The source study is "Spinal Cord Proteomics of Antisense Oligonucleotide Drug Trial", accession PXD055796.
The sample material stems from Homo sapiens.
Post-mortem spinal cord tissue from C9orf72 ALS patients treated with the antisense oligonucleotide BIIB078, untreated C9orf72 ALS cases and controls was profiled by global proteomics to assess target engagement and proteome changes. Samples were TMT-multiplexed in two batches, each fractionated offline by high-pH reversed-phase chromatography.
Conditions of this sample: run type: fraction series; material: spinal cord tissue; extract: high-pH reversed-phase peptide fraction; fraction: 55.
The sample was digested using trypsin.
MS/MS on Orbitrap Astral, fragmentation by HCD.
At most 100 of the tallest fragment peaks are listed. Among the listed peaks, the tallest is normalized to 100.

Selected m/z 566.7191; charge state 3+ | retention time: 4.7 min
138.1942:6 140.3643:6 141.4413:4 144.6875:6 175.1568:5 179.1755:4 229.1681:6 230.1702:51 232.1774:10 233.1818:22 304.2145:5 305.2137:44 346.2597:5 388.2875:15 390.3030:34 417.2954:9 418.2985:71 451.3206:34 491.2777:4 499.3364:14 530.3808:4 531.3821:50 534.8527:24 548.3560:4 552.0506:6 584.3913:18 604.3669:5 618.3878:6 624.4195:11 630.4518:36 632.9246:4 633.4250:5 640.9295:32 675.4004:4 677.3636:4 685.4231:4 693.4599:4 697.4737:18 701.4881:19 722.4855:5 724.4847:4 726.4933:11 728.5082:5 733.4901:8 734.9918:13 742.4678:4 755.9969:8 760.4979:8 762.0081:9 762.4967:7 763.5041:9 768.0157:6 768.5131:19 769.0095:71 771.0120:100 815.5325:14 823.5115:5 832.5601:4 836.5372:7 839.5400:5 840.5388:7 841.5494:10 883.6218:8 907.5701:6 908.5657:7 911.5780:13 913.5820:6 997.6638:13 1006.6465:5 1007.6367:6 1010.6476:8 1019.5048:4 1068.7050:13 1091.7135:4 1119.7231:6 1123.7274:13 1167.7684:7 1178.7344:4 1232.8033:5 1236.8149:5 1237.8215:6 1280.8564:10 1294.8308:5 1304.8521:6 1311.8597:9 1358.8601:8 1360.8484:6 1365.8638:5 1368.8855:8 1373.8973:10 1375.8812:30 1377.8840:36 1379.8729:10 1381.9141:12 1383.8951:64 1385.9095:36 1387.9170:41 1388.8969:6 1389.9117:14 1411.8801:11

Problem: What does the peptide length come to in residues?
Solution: Length: 7 residues.

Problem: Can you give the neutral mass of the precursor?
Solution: With 1.00728 as the proton mass, (m/z − 1.00728) × 3 = 1697.135 Da.

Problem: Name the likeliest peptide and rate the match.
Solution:
#1 [TMTpro]-ILVANK[TMTpro]K[TMTpro] (high, 99%)

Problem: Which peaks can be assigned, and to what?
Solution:
mz,ion
418.2985,b1
531.3821,b2
305.2137,tag ion
630.4518,b3
390.3030,a1
451.3206,y1
640.9295,y6 2+
534.8527,y4 2+
701.4881,b4
584.3913,y5 2+
499.3364,y3 2+
815.5325,b5
1068.7050,y4
997.6638,y3
624.4195,b6 2+
1280.8564,y6
883.6218,y2
1167.7684,y5
618.3878,internal ANK[TMTpro]

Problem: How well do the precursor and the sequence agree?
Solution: Calculated m/z 566.7201 implies an error of -1.8 ppm.

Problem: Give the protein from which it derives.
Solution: Rho-related GTP-binding protein RhoB (RHOB, P62745), residues 113 to 119.

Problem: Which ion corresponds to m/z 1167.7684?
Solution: The peak at m/z 1167.7684 comes from y5, that is, the last 5 residues (VANKK), charge 1+.